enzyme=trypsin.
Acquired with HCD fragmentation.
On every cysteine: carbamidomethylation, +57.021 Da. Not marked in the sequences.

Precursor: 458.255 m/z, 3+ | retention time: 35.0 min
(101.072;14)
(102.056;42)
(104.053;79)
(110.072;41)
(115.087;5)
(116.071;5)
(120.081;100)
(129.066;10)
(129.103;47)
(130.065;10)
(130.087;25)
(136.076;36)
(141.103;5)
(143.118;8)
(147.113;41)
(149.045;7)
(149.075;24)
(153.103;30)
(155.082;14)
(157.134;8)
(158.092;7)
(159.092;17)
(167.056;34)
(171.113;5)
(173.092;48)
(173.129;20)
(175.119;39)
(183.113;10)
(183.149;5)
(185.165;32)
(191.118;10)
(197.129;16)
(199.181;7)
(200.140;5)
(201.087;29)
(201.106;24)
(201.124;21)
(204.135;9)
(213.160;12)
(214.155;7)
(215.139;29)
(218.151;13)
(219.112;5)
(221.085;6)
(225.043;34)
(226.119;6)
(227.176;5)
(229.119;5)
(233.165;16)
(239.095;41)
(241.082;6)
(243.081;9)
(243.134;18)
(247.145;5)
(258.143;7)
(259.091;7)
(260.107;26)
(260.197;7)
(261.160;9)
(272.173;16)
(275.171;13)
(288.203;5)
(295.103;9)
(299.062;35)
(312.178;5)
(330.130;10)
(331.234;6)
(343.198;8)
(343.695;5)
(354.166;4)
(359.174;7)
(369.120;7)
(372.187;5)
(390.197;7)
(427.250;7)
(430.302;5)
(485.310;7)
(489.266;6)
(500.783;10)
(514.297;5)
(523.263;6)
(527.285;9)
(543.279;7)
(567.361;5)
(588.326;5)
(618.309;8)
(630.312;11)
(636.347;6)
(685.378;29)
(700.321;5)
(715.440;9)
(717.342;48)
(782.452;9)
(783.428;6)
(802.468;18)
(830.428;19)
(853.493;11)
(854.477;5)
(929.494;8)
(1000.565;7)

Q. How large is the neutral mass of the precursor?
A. M = (m/z − 1.00728) × 3 = 1371.743 Da.

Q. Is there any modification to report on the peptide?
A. No reportable modification.

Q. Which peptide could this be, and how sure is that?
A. MQIFATNHVIAK (near certain)

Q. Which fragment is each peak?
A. 101.072 imm(Q), 104.053 imm(M), 110.072 imm(H), 120.081 imm(F), 129.103 y1-H2O, 130.087 y1-NH3, 147.113 y1, 200.140 y2-H2O, 201.124 y2-NH3, 218.151 y2, 243.081 b2-NH3, 260.107 b2, 331.234 y3, 427.250 y8 2+, 430.302 y4, 500.783 y9 2+, 567.361 y5, 782.452 y7, 853.493 y8, 1000.565 y9